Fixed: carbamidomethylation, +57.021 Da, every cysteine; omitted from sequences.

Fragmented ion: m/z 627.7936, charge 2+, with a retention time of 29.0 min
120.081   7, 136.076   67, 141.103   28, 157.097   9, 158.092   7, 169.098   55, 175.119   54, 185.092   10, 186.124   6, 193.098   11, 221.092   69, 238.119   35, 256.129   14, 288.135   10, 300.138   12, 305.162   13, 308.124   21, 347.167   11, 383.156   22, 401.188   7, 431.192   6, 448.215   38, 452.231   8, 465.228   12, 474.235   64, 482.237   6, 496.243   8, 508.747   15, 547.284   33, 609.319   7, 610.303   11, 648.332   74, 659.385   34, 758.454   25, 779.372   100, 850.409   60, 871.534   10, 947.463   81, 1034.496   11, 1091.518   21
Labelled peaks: 175.119 -> y1 +R, 347.167 -> y3 +GD, 448.215 -> y4 +T, 547.284 -> y5 +V, 648.332 -> y6 +T, 779.372 -> y7 +M, 850.409 -> y8 +A, 947.463 -> y9 +P, 474.235 -> y9^2, 1034.496 -> y10 +S, 1091.518 -> y11 +G, 221.092 -> b2 +YG, 308.124 -> b3 +S, 158.092 -> y1-NH3, 431.192 -> y4-NH3, 465.228 -> y9-H2O^2, 508.747 -> y10-H2O^2, 193.098 -> a2, 141.103 -> int. PA-CO, 157.097 -> int. SP-CO, 169.098 -> int. PA, 185.092 -> int. SP, 238.119 -> int. SPA-H2O, 256.129 -> int. SPA, 300.138 -> int. PAM, 401.188 -> int. PAMT, 136.076 -> Y immonium
Suggested sequence: YGSPAMTVTGDR
Probability: 99%
Modified residues: none
Backbone bonds with an ion: 10 of 11
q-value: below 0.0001
Organism: Frankia alni
Residues whose order the peaks leave open: G10-D11

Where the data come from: Species: Frankia alni ACN14a. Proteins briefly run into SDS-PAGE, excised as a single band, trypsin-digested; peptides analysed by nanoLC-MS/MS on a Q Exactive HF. Sample details: strain: ACN14a. For digestion, trypsin was used.